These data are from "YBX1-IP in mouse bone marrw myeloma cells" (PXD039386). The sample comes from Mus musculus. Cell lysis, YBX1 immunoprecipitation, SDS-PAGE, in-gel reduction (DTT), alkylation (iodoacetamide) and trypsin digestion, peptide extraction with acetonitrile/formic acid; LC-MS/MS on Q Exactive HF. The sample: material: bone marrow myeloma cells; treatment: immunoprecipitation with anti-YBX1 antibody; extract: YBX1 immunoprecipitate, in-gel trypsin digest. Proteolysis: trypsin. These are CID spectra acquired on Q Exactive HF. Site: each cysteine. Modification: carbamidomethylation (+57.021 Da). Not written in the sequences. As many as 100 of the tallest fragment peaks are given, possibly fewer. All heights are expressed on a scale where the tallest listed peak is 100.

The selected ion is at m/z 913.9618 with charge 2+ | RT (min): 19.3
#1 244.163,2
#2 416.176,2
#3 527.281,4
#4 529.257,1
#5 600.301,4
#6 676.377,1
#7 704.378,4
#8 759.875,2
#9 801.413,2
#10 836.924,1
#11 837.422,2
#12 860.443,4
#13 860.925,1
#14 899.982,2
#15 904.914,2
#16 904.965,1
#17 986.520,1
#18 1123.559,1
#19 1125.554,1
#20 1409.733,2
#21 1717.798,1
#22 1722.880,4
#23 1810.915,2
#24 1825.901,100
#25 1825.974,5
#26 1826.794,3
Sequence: GPPGPQGLPGQPGTAGEPGR
Reliability: very likely, 90%
Mods: none | Chemical formula: C78H123N25O26 | Error: +1.1 ppm | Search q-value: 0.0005 | Precursor neutral mass: 1825.909 Da | Order taken from the database: G1-P2, P3-G4, P5-L8, G10-Q11, P12-R20
Assigned peaks:
676.377  a8+
704.378  b8+
759.875  y16++
801.413  b9+
836.924  y18++
837.422  y18++ M+1
904.965  p-H2O++
986.520  b11+
1123.559  y12+